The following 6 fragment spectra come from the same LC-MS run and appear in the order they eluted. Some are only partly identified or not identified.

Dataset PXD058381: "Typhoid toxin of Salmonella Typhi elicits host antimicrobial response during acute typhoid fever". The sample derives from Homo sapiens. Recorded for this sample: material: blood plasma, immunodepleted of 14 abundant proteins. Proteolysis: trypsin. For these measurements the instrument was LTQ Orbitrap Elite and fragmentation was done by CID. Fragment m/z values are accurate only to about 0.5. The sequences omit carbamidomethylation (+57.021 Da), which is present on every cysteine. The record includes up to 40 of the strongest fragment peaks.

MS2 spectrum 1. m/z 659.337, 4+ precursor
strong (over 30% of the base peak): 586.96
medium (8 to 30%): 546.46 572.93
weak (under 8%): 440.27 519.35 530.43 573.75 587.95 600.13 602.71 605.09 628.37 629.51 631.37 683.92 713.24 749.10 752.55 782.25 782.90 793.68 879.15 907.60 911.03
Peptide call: no peptide assigned

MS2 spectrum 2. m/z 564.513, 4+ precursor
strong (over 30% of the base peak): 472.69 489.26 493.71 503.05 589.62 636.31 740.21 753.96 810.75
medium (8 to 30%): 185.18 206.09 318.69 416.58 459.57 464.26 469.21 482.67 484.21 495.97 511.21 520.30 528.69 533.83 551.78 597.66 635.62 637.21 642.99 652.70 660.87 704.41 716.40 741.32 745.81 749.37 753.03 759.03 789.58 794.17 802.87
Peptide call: AFQYHSKEQQCVIM(ox)AENR (90%)
Formula: C95H147N29O31S2; Calculated monoisotopic mass: 2254.0259 Da
Assigned peaks: 318.69 = y5++; 489.26 = y4; 503.05 = b12+++; 589.62 = b14+++; 636.31 = y5; 637.21 = y5 iso1; 704.41 = b11++; 716.40 = b6-H2O; 749.37 = y6; 753.96 = b12++; 810.75 = b13++

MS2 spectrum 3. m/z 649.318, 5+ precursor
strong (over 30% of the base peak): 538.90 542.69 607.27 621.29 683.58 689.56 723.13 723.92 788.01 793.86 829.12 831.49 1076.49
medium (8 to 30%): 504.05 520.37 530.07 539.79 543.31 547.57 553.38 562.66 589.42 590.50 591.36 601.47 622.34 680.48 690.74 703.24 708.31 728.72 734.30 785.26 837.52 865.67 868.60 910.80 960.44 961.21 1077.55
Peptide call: CKEVKVEKPTADAEAYVFTPNMICAGGEK (90%)
Formula: C140H224N36O46S3; Calculated monoisotopic mass: 3241.5458 Da
Assigned peaks: 538.90 = y10++; 589.42 = y11++; 621.29 = y6; 622.34 = y6 iso1; 689.56 = b18+++; 723.13 = b19+++; 734.30 = y7; 793.86 = y14++ or b14++; 829.12 = b15++; 910.80 = b16++; 960.44 = b17++; 1076.49 = y10; 1077.55 = y10 iso1

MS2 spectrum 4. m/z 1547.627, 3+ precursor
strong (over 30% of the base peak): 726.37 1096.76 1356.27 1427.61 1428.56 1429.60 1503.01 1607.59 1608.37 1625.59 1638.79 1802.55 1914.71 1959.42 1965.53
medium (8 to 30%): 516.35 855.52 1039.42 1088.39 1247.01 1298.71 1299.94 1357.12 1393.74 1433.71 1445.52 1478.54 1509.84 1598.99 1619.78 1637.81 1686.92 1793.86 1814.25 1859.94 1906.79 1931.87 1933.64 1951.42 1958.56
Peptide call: HLVCNGDQDCLDGSDEDDCEDVRAIDEDCSQYEPIPGSQK (90%)
Formula: C184H282N54O79S4; Calculated monoisotopic mass: 4639.8592 Da
Assigned peaks: 516.35 = y5; 726.37 = y7; 855.52 = y8; 1039.42 = b9; 1096.76 = y19++; 1298.71 = y22++; 1356.27 = y23++; 1393.74 = y12; 1427.61 = b12; 1428.56 = b12 iso1; 1445.52 = b25++; 1478.54 = y25++; 1503.01 = b26++; 1598.99 = y28-H2O++; 1607.59 = y28++; 1619.78 = y14-H2O; 1637.81 = y14; 1686.92 = b15; 1958.56 = b33++

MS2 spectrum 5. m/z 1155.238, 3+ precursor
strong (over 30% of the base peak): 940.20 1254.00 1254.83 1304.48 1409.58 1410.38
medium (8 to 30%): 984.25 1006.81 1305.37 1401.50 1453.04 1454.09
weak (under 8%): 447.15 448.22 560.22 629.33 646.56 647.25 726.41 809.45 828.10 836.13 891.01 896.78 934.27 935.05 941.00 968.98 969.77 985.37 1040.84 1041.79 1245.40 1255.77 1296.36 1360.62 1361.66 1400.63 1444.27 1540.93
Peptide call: (pyro)-QGYDLSPLTPLSELSVQCNRGEVKYPLCTR (90%)
Formula: C150H239N41O49S2; Calculated monoisotopic mass: 3462.6912 Da
Assigned peaks: 447.15 = b4; 560.22 = b5; 647.25 = b6; 726.41 = b7-H2O; 809.45 = y6; 891.01 = y14++; 968.98 = y25+++; 984.25 = y16++; 1006.81 = y26+++; 1040.84 = y17++; 1254.00 = y21++; 1304.48 = y22++; 1361.66 = y11-NH3; 1401.50 = b25-NH3++; 1409.58 = y24++ or b25++; 1453.04 = y25++

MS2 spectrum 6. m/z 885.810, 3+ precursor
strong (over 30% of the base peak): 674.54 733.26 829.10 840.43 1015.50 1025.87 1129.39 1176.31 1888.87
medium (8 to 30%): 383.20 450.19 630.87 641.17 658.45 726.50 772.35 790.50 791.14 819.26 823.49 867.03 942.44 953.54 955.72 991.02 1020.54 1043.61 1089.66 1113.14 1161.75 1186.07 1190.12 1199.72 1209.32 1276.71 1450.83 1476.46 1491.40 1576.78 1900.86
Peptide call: ATLLDIYKTGEAVAEKDSEITFIK (90%)
Formula: C120H195N27O40; Calculated monoisotopic mass: 2654.4055 Da
Assigned peaks: 641.17 = y11++; 772.35 = b7-H2O; 790.50 = b7 or y14++; 819.26 = y15++; 953.54 = b18++; 1015.50 = y18++; 1129.39 = y20++; 1186.07 = y21++; 1276.71 = b12; 1450.83 = y13